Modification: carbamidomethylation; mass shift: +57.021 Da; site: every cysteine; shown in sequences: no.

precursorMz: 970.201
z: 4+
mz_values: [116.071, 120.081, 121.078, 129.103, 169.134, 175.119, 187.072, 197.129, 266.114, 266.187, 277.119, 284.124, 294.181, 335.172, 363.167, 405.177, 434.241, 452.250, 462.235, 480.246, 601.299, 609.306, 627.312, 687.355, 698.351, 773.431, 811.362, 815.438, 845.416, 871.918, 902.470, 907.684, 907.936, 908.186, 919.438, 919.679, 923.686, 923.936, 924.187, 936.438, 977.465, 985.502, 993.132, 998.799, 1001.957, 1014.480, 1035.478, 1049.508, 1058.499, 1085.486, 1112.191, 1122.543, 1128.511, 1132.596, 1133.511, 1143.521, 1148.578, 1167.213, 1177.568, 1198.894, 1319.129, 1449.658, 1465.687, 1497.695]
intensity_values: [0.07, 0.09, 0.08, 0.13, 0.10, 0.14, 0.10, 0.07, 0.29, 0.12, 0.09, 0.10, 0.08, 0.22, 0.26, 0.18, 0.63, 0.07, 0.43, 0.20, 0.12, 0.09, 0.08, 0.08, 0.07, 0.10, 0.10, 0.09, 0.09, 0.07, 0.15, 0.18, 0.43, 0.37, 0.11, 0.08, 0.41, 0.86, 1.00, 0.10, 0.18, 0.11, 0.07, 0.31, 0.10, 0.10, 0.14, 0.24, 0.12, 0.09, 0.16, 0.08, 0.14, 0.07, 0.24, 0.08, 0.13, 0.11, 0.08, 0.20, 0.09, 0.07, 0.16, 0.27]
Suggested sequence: EGPPVFEQPEMTYEKLMEYGNM(+15.99)LVM(+15.99)EQENVKR, 98%
Modifications: oxidation on M22 and oxidation on M25
Formula: C168H261N41O56S4
Matched intensity: 62%
Protein: Ribulose bisphosphate carboxylase/oxygenase activase, chloroplastic (RCA, P10896)
Protein positions: 378-409
Taxon: Arabidopsis thaliana
Assigned peaks: 120.081 (immonium F), 175.119 (y1), 187.072 (b2), 266.114 (b3-18), 284.124 (b3), 294.181 (int. PPV), 363.167 (b4-18), 405.177 (int. FEQ), 452.250 (a5), 462.235 (b5-18), 480.246 (b5), 601.299 (int. PVFEQ), 609.306 (b6-18), 627.312 (b6), 698.351 (int. PPVFEQ), 773.431 (y6), 871.918 (y14^2), 902.470 (y7), 923.686 (y30^4), 923.936 (y30^4 13C), 924.187 (y30^4 13C2), 936.438 (y15^2), 985.502 (y8-64), 998.799 (y24^3), 1001.957 (y16^2), 1049.508 (y8), 1058.499 (y17^2), 1122.543 (y18^2), 1133.511 (y27^3), 1148.578 (y9), 1198.894 (y29^3), 1319.129 (y21^2), 1465.687 (y24-64^2), 1497.695 (y24^2)

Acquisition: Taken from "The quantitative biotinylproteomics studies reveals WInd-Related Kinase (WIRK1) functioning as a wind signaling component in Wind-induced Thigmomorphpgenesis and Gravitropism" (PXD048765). This sample is of Arabidopsis thaliana origin. Sample details: material: aerial parts; treatment: wind 4 m/s for 5 min; genotype: MKK1-TurboID transgenic. The instrument in this experiment was Orbitrap Fusion Lumos.